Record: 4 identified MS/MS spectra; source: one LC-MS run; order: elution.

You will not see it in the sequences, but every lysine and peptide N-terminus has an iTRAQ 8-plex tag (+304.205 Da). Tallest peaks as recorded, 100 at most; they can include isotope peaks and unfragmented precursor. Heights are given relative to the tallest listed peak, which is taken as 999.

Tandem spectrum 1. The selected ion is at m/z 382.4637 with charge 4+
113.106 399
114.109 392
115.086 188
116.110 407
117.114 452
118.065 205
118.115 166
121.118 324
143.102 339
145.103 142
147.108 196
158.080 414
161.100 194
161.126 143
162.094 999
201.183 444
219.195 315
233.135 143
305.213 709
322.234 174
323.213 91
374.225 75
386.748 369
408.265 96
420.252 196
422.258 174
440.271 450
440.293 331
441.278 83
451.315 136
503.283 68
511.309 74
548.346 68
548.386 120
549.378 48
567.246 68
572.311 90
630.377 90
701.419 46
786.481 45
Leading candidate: DM[+15.9949]VSEPPK, probability 0.90
Molecular formula: C52[13C]14H111N15[15N]2O21S | Precursor mass error: -1.0 ppm | Intensity explained: 38% | Neutral mass: 1525.826 Da | Residues the ladder does not order: M2-E5
Matched peaks: 451.32 y1 +K, 548.39 y2 +P, 323.21 y3(2+) +P, 420.25 b1 +D, 422.26 y5-18(2+), 503.28 b2-64, 305.21 cleaved tag, 113.11 reporter, 114.11 reporter, 116.11 reporter, 117.11 reporter, 118.12 reporter, 121.12 reporter

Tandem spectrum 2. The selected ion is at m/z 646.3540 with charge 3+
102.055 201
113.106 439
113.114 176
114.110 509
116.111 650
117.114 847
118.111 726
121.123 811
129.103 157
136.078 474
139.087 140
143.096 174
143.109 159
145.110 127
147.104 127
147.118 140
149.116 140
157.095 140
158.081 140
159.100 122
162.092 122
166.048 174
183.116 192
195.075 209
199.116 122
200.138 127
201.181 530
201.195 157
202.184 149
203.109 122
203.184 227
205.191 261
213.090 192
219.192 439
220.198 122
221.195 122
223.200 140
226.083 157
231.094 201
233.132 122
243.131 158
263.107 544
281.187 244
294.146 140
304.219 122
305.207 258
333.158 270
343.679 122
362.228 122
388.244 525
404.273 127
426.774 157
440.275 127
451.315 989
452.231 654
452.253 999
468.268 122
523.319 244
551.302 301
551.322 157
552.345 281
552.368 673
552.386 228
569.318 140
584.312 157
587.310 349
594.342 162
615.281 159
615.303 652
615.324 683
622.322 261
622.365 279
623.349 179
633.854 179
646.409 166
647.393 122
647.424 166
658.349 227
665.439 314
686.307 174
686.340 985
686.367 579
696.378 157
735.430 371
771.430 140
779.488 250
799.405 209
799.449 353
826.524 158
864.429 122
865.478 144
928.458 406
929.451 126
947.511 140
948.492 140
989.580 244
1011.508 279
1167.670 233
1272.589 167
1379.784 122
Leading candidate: M[+15.9949]YAIETENLTK, probability 0.99
Molecular formula: C71[13C]14H141N19[15N]2O27S | Precursor mass error: -1.8 ppm | Intensity explained: 46% | Neutral mass: 1936.040 Da | Residues the ladder does not order: T6-E7
Matched peaks: 451.32 y1 +K, 552.37 y2 +T, 665.44 y3 +L, 779.49 y4 +N, 452.25 b1 +M[+15.9949], 615.30 b2 +Y, 686.34 b3 +A, 799.41 b4 +I, 928.46 b5 +E, 1272.59 b8 +TEN, 647.42 y3-18, 551.30 b2-64, 735.43 b4-64, 1011.51 b6-18, 587.31 a2, 658.35 a3, 771.43 a4, 102.06 Imm-E, 136.08 Imm-Y, 305.21 cleaved tag, 113.11 reporter, 113.11 reporter, 114.11 reporter, 116.11 reporter, 117.11 reporter, 118.11 reporter, 121.12 reporter, 929.45 b5 M+1

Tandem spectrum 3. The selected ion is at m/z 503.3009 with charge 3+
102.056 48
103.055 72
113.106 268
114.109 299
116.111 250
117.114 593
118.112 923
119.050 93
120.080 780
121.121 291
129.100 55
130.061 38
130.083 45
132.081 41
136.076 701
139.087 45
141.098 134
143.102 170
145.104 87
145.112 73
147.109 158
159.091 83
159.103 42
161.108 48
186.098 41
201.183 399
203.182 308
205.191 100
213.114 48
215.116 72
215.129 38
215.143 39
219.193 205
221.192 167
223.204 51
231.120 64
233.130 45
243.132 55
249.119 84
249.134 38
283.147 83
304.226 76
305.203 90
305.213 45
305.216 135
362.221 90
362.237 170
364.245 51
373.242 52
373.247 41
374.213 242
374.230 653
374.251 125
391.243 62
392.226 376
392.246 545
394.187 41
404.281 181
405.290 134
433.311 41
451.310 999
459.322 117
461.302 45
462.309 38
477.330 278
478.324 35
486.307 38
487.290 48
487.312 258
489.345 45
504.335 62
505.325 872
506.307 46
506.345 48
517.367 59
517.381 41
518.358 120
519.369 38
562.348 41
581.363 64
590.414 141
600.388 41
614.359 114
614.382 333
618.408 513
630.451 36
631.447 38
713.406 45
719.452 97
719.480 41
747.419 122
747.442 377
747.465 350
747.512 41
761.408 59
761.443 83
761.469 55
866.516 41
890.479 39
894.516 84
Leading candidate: SLLEFYK, probability 0.99
Molecular formula: C58[13C]14H114N14[15N]2O18 | Precursor mass error: -6.5 ppm | Intensity explained: 50% | Neutral mass: 1506.881 Da | Residues the ladder does not order: none
Matched peaks: 451.31 y1 +K, 614.38 y2 +Y, 761.44 y3 +F, 890.48 y4 +E, 392.25 b1 +S, 505.33 b2 +L, 618.41 b3 +L, 747.47 b4 +E, 894.52 b5 +F, 487.31 b2-18, 600.39 b3-18, 364.25 a1, 477.33 a2, 590.41 a3, 719.45 a4, 866.52 a5, 243.13 internal LE, 102.06 Imm-E, 136.08 Imm-Y, 305.21 cleaved tag, 113.11 reporter, 114.11 reporter, 116.11 reporter, 117.11 reporter, 118.11 reporter, 121.12 reporter

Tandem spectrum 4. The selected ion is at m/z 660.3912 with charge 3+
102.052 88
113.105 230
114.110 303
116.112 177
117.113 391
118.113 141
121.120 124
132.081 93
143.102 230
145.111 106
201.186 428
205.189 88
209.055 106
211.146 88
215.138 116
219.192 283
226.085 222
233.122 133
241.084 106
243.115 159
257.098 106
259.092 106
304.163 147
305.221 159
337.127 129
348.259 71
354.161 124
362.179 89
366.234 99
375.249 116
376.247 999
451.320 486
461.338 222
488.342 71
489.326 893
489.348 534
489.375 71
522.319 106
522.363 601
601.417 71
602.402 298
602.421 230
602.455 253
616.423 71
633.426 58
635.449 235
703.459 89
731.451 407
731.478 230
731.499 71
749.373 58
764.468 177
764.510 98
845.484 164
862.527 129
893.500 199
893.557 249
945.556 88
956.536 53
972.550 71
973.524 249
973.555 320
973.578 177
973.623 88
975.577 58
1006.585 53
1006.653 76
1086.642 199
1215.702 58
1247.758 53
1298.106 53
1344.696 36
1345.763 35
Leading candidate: AIIENQIEELAK, probability 0.99
Molecular formula: C74[13C]14H151N21[15N]2O27 | Precursor mass error: -2.1 ppm | Intensity explained: 54% | Neutral mass: 1978.152 Da | Residues the ladder does not order: none
Matched peaks: 451.32 y1 +K, 522.36 y2 +A, 635.45 y3 +L, 764.47 y4 +E, 893.50 y5 +E, 1006.59 y6 +I, 376.25 b1 +A, 489.33 b2 +I, 602.42 b3 +I, 731.45 b4 +E, 845.48 b5 +N, 973.56 b6 +Q, 1086.64 b7 +I, 1215.70 b8 +E, 1344.70 b9 +E, 956.54 b6-17, 348.26 a1, 461.34 a2, 703.46 a4, 945.56 a6, 241.08 internal EE-18, 259.09 internal EE, 102.05 Imm-E, 113.11 reporter, 114.11 reporter, 116.11 reporter, 117.11 reporter, 118.11 reporter, 121.12 reporter

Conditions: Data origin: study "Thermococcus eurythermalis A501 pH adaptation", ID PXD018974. Origin (species): Thermococcus eurythermalis. Recorded for this sample: strain: A501; material: cells; medium: Thermococcales rich medium; time: mid-exponential phase; mixed conditions: pH 4, pH 7 (control), pH 9; genome: CP008887-CP008888. For digestion, trypsin was used. For these measurements the instrument was TripleTOF 5600.